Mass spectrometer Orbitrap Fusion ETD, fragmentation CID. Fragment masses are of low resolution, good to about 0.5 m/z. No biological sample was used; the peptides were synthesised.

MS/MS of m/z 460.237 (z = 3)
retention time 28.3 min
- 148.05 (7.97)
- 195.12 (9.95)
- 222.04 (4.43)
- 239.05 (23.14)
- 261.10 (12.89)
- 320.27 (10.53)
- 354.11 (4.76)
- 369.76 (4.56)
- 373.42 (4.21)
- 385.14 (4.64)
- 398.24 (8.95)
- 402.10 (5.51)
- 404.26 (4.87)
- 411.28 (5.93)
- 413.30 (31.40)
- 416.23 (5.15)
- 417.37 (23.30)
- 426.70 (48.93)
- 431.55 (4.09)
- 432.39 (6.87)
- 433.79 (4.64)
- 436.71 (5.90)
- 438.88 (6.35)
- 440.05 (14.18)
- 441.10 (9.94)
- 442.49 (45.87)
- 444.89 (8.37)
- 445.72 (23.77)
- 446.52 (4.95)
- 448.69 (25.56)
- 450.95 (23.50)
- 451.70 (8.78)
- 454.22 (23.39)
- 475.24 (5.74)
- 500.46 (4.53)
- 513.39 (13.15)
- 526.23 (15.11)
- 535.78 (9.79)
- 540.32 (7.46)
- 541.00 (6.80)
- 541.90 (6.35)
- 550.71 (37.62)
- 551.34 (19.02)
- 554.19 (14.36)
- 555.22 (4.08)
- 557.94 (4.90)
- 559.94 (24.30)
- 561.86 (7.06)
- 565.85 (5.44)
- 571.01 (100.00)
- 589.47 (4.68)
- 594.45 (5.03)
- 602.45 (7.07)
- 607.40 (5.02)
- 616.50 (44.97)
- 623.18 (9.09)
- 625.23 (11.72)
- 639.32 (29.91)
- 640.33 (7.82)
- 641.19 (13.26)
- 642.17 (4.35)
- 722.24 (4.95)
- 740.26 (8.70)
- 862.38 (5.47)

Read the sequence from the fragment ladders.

Neutral precursor mass: 1377.689 Da, from m/z 460.237 at charge 3+.

The y-ion series, read from the C-terminus, with a start of 19.018 (water plus a proton):
y1 148.05: +129.03 = E
y2 261.10: +113.05 = L/I
y3 398.24: +137.14 = H
y4 526.23: +127.99 = K/Q
y5 639.32: +113.09 = L/I
From the final y ion to the whole peptide (MH+): 739.38 = a stretch that the mass alone does not identify

With a proton (1.007) as the starting point, the b ladder from the N-terminus reads:
b2 239.05: +238.04 = a gap that could be H + T
b3 354.11: +115.06 = D
b5 554.19: +200.08 = a gap that could be A + E, or L/I + S, or T + V
b6 641.19: +87.00 = S
b7 740.26: +99.07 = V

Combined: <238.04>D<200.08>SVL(K/Q)HLE. These steps give only the mass of each gap. L is written for L/I.

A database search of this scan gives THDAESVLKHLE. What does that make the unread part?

TH weighs 238.107, for the gap of 238.04.
AE weighs 200.080, for the gap of 200.08.
Whole peptide: calculated 1377.689 Da, measured 1377.689.

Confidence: firm, 99%
Ions assigned: 148.05 = y1 | 239.05 = b2 | 261.10 = y2 | 320.27 = y5++ | 354.11 = b3 | 369.76 = y6++ | 398.24 = y3 | 413.30 = y7++ | 426.70 = y11+++ | 454.22 = prec-H2O+++ | 513.39 = y9++ | 526.23 = y4 | 550.71 = b10-H2O++ | 554.19 = b5 | 555.22 = b5 isotope | 559.94 = b10++ | 571.01 = y10++ | 616.50 = b11++ | 623.18 = b6-H2O | 639.32 = y5 | 640.33 = y5 isotope | 641.19 = b6 | 642.17 = b6 isotope | 722.24 = b7-H2O | 740.26 = b7